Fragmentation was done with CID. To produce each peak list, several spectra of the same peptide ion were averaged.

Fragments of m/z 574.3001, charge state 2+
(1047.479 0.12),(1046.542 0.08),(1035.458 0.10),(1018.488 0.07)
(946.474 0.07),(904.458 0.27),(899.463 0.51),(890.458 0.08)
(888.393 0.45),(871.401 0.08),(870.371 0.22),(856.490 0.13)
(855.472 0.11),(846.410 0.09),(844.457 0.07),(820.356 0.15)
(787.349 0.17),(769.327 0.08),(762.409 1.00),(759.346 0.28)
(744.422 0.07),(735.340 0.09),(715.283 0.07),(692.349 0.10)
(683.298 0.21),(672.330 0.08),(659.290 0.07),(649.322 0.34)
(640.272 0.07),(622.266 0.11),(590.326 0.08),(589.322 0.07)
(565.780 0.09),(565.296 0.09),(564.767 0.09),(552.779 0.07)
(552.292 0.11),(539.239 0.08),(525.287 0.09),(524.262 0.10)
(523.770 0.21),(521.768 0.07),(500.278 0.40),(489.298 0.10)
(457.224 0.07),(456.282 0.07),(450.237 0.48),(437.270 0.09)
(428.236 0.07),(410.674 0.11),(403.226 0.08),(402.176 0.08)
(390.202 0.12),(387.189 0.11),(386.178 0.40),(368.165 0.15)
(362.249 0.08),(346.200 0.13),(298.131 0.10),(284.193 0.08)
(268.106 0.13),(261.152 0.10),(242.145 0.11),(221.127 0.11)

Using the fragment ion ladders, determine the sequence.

The neutral mass is 1146.586 Da for the 2+ precursor at m/z 574.3001.

The y-ion series, read from the C-terminus, with a start of 19.018 (water plus a proton):
y ion 489.298: +470.280 = a stretch that the mass alone does not identify
y ion 649.322: +160.024 = a mass that would fit C + G
y ion 762.409: +113.087 = L/I
y ion 899.463: +137.054 = H
y ion 1046.542: +147.079 = F
From: last y ion; to: whole peptide (MH+); difference: 101.05 = T

b series, N-terminal end first, starting from the mass of a proton (1.007):
b ion 386.178: +385.171 = a stretch that the mass alone does not identify
b ion 659.290: +273.112 = a mass that would fit S + W
b ion 787.349: +128.059 = Q
b ion 888.393: +101.044 = T
From: last b ion; to: whole peptide (MH+ - H2O); difference: 241.19 = a mass that would fit K + L/I

The steps fix TFHL(160.024 Da)QT(241.19 Da), where a mass stands for residues that they leave open. L = Leu or Ile.

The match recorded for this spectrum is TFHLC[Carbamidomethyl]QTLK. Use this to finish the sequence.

The gap of 160.024 is C[Carbamidomethyl], calculated 160.031.
The gap of 241.19 is LK, calculated 241.179.
Whole peptide: calculated 1146.586 Da, measured 1146.586.

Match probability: 0.99
Labelled peaks: 221.127 a(2), 368.165 b(3)-H2O, 386.178 b(3), 387.189 b(3) isotope, 402.176 internal LC[Carbamidomethyl]Q, 450.237 y(7)++, 489.298 y(4), 523.770 y(8)++, 539.239 internal HLC[Carbamidomethyl]Q, 565.780 prec-NH3++, 649.322 y(5), 659.290 b(5), 759.346 a(6), 762.409 y(6), 787.349 b(6), 888.393 b(7), 899.463 y(7), 1046.542 y(8)